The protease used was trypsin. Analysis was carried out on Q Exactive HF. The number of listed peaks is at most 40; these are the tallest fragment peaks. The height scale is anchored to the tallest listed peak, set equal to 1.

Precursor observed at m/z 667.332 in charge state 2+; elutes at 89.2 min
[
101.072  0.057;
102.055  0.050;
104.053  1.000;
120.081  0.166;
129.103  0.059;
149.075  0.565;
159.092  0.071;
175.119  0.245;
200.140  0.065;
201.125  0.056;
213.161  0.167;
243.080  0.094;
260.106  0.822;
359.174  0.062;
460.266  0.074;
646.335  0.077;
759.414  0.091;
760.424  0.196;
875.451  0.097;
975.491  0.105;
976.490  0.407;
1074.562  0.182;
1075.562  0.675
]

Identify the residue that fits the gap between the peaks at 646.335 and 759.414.
The residue matching the gap of 113.079 is leucine or isoleucine (L/I), residue mass 113.084.

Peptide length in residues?
Its length is 11 residues.

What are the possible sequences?
MQVTDLADWVR (near certain, 99%)

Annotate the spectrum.
y1+ +R 175.119 | y3+ +WV 460.266 | y5+ +AD 646.335 | y6+ +L 759.414 | y8+ +TD 975.491 | y9+ +V 1074.562 | b2+ +MQ 260.106 | b3+ +V 359.174 | b2-NH3+ 243.080 | int(VT) 201.125 | imm(Q) 101.072 | imm(M) 104.053 | imm(W) 159.092